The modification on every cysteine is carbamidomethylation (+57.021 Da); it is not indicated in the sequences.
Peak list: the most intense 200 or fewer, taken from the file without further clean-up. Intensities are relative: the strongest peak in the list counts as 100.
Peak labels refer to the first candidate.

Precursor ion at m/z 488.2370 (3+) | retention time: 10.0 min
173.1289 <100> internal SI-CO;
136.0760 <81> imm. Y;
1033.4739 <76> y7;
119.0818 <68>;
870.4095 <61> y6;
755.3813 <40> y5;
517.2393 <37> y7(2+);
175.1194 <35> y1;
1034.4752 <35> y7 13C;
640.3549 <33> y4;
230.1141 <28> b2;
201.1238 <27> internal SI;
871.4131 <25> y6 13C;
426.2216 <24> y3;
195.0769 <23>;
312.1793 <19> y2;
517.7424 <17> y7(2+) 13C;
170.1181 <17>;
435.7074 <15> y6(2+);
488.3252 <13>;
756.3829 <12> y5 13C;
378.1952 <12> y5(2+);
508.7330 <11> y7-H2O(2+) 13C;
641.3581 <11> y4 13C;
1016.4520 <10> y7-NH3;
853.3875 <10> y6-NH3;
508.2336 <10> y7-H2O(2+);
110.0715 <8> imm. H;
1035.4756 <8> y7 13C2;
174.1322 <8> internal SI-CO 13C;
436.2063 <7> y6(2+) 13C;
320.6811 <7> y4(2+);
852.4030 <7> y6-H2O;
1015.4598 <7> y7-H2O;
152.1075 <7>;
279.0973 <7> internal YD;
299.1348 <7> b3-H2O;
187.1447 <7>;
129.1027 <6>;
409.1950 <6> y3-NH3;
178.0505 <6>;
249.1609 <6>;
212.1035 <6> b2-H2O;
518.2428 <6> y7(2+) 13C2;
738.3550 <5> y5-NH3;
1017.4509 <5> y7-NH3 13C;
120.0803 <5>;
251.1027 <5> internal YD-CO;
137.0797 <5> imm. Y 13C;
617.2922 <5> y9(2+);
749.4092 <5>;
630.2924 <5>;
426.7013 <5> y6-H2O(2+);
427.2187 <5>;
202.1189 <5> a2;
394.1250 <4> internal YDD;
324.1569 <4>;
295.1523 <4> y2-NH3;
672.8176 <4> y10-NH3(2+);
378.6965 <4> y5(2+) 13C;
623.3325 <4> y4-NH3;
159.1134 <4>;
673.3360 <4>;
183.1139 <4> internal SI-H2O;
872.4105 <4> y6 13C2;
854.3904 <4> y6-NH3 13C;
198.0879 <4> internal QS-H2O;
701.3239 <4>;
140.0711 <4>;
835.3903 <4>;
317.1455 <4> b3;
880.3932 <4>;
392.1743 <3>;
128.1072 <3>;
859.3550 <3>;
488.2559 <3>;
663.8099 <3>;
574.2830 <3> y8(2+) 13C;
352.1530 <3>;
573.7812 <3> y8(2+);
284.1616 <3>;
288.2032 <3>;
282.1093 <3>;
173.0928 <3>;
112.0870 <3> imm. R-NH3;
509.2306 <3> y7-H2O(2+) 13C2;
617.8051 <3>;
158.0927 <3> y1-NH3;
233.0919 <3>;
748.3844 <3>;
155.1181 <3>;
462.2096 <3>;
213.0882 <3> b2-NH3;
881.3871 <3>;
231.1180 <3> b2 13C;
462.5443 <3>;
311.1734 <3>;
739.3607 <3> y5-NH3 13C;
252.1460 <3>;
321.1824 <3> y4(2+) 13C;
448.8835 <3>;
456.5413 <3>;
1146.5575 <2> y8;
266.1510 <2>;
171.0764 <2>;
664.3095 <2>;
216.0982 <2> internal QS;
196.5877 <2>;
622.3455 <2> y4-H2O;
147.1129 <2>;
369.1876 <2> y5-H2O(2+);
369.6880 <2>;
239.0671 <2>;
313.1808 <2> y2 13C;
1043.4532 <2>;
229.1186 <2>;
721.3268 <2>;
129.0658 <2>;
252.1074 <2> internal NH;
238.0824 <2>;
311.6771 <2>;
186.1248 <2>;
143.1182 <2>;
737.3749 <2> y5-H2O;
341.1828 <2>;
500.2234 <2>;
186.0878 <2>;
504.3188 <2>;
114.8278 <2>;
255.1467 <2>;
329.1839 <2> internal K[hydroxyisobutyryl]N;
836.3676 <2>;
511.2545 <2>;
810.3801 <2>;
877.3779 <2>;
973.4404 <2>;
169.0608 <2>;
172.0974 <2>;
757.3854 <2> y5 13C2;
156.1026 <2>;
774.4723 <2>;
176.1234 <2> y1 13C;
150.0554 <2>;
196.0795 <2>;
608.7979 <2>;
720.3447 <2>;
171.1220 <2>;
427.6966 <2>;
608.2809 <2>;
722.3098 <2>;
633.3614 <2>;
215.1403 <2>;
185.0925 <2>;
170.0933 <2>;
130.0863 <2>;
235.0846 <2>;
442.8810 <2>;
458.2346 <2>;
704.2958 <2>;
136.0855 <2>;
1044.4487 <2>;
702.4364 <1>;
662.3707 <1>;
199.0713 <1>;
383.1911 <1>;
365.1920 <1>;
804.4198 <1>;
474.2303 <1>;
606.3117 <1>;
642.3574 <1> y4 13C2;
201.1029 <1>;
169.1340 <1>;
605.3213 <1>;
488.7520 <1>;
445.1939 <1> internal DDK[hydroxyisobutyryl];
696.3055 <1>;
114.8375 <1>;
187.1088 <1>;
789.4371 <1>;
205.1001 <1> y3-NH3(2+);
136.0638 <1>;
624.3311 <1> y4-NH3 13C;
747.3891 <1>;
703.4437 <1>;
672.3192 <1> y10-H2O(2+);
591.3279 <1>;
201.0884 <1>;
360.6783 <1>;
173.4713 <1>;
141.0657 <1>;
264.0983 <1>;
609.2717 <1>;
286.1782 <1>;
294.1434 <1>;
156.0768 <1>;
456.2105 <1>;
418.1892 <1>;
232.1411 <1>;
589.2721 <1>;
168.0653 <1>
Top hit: TQSIYDDK[hydroxyisobutyryl]NHR
Confidence: 90%
Modifications: hydroxyisobutyrylation on K8; Formula: C61H95N19O23; Precursor mass error: +3.0 ppm; Matched intensity: 70%; Bond coverage: 9 of 10

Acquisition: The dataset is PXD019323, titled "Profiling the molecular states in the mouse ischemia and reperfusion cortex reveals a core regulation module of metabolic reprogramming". The sample is from Mus musculus. For digestion, trypsin was used. Setup: Q Exactive Plus, HCD.